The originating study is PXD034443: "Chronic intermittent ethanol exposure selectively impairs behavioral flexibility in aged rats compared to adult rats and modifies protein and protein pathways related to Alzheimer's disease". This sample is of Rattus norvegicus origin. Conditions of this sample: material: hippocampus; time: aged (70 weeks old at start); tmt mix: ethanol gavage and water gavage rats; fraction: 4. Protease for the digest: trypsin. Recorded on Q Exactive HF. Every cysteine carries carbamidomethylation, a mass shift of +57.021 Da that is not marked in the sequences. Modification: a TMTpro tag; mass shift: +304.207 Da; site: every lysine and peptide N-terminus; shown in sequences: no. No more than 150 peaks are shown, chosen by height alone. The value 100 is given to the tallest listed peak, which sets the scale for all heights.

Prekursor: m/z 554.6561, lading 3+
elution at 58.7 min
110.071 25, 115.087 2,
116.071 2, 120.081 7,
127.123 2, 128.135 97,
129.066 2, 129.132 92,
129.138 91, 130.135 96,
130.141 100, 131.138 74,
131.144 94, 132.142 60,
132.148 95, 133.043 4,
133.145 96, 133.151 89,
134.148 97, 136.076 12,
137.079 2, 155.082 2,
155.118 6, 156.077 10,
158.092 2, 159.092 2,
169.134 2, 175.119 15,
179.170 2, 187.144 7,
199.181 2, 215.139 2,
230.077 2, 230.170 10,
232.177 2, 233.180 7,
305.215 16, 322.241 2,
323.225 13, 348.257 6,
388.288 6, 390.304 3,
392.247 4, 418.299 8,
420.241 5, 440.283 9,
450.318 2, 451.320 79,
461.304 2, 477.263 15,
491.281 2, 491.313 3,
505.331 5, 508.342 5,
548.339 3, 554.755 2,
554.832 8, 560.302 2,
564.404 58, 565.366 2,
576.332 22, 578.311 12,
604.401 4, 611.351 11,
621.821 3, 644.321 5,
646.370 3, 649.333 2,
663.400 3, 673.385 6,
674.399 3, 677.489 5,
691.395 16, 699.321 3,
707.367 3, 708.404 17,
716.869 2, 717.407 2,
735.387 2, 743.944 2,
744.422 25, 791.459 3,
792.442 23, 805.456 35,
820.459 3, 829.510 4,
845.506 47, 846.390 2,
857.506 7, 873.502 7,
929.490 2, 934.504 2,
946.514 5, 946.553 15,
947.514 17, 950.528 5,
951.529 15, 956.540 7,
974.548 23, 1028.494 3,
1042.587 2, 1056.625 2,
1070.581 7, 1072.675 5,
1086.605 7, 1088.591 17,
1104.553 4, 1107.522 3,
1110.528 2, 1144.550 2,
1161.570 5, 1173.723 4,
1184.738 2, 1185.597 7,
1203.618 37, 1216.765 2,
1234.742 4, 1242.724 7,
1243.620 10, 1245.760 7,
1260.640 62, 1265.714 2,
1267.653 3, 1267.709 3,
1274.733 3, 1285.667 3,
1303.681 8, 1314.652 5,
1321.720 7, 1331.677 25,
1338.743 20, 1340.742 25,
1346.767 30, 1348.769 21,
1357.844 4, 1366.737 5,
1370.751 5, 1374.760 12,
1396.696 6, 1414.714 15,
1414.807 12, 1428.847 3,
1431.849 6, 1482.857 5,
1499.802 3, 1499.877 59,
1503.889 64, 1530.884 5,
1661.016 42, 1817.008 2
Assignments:
y1	451.320
y2	611.351
y3	708.404
y4	805.456
b2	477.263
b3	576.332
b4	673.385
b5	744.422
b6	857.506
a3	548.339
a6	829.510
immonium C(cam)	133.043
intact tag	305.215
tag reporter	127.123
tag reporter	128.135
tag reporter	129.132
tag reporter	129.138
tag reporter	130.135
tag reporter	130.141
tag reporter	131.138
tag reporter	131.144
tag reporter	132.142
tag reporter	132.148
tag reporter	133.145
tag reporter	133.151
tag reporter	134.148
Top hit: GDVPALPPCK
Match probability: 98%
Alternatives: nothing close
Mass error: -0.2 ppm; Cleavages seen: 8 of 9; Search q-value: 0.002; From protein: Mitochondrial-processing peptidase subunit beta (Pmpcb, Q03346); Species: Rattus norvegicus; Residues the ladder does not order: G1-D2